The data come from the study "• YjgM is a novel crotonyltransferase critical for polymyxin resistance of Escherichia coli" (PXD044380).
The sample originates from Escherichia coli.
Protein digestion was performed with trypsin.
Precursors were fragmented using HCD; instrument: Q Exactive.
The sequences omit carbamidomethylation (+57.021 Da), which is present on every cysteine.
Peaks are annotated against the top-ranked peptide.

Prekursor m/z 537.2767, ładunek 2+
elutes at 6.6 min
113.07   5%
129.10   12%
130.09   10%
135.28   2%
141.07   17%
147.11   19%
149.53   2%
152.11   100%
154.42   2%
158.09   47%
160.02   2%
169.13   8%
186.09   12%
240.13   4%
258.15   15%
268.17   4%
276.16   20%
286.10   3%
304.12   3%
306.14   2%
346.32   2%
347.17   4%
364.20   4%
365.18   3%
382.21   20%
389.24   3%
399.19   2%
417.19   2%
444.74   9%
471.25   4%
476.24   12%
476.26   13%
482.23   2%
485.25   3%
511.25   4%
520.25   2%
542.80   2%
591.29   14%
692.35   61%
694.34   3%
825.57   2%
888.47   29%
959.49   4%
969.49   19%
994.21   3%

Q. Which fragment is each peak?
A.
- 129.10: y1-H2O
- 130.09: y1-NH3
- 147.11: y1
- 158.09: a2
- 186.09: b2
- 258.15: y2-H2O
- 268.17: int AK(+68.03)
- 276.16: y2
- 286.10: int TDS-H2O
- 304.12: int TDS
- 364.20: b3-H2O
- 365.18: b3-NH3
- 382.21: b3
- 389.24: y3
- 444.74: y7++
- 471.25: y8-H2O++
- 591.29: y5
- 692.35: y6
- 888.47: y7

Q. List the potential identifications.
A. NAK(+68.03)TDSIEK
Estimated confidence: 0.90

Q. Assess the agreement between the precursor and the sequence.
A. Against the calculated m/z of 537.2773, the error is -1.1 ppm.

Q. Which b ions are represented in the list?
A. b2 and b3.

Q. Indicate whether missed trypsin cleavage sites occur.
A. No site was missed.

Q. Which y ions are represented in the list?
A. y1, y2, y3, y5, y6 and y7.